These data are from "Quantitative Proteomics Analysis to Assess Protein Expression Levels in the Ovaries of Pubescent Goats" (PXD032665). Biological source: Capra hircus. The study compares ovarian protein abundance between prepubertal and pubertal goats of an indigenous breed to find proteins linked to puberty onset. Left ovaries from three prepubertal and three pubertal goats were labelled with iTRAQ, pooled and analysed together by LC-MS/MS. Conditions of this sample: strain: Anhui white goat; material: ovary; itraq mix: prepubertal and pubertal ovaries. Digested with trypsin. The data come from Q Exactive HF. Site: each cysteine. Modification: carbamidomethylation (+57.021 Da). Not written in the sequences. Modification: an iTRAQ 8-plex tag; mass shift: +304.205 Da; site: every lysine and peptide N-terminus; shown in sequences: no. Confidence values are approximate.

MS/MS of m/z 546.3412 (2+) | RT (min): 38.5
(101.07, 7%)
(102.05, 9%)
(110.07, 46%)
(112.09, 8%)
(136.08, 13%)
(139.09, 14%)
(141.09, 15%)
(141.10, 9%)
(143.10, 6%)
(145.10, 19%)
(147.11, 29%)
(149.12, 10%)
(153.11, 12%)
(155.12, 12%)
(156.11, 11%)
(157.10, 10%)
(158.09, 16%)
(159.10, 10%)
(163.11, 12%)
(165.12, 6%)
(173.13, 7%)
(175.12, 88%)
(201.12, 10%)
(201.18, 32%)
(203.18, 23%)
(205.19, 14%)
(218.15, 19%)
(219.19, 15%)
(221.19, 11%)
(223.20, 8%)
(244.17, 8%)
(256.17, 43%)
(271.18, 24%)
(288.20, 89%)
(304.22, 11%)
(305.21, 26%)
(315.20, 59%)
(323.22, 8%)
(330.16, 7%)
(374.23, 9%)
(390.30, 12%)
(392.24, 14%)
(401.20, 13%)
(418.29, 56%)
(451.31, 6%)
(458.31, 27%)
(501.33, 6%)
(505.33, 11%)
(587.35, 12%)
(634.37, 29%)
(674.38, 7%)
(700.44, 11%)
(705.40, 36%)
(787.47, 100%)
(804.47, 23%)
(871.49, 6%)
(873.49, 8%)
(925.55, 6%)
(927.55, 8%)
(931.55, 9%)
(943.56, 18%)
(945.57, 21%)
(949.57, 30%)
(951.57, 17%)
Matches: {"SLEAVIR": "firm, 99%"}
Modifications: only the fixed ones
Molecular formula: C41[13C]7H86N13[15N]O14
Calculated monoisotopic mass: 1090.6653 Da
Mass error: +2.3 ppm
Explained intensity: 31%
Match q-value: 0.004
Measured neutral mass: 1090.668 Da
Marked peaks:
m/z 175.12: y1
m/z 288.20: y2
m/z 458.31: y4
m/z 587.35: y5
m/z 700.44: y6
m/z 392.24: b1
m/z 505.33: b2
m/z 634.37: b3
m/z 705.40: b4
m/z 804.47: b5
m/z 158.09: y1-NH3
m/z 271.18: y2-NH3
m/z 102.05: E immonium
m/z 112.09: R-NH3 immonium